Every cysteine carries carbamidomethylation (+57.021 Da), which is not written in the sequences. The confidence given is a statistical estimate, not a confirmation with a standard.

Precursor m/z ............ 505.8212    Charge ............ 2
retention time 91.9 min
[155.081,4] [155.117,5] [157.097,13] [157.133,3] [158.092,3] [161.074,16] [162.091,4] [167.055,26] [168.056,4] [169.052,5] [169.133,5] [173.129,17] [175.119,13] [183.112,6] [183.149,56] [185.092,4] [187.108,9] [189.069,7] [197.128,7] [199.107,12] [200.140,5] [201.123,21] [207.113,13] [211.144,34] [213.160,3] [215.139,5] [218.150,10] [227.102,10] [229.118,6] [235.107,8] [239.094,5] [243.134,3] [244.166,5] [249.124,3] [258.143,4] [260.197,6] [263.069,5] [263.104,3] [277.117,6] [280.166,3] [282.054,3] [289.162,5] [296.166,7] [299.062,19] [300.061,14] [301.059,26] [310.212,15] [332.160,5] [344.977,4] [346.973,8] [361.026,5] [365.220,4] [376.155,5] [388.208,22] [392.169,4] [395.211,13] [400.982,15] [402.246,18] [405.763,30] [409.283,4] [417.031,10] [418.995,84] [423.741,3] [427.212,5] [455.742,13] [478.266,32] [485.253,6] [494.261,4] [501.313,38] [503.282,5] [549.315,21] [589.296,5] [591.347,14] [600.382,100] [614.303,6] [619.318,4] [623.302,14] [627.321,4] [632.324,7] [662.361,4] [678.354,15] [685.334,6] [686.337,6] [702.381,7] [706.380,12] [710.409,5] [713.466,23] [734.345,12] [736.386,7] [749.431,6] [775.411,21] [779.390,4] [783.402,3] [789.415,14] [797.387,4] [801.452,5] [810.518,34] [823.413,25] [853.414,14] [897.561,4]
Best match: LSPIVVINR
ID confidence: 99%
Alternatives: none
Mods: none | Molecular formula: C46H83N13O12 | Calculated mass: 1009.6284 Da | Share of listed intensity explained: 27% | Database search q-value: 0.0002 | Protein: CRISPR associated protein Cas6 C-terminal domain-containing protein (aq_173, O66560) | Position in protein: 128-136 | Stretches of unproven order: L1-S2
Identified fragments:
158.092 y1-NH3
173.129 a2
175.119 y1
183.112 b2-H2O
201.123 b2
280.166 b3-H2O
289.162 y2
310.212 int(PIV)
402.246 y3
405.763 y7²⁺
409.283 int(PIVV)
501.313 y4
600.382 y5
713.466 y6
810.518 y7

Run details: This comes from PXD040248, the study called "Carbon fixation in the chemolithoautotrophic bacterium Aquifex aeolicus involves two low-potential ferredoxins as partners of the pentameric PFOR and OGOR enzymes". organism=Aquifex aeolicus. enzyme=trypsin. Fragmentation by HCD; spectra measured on Q Exactive.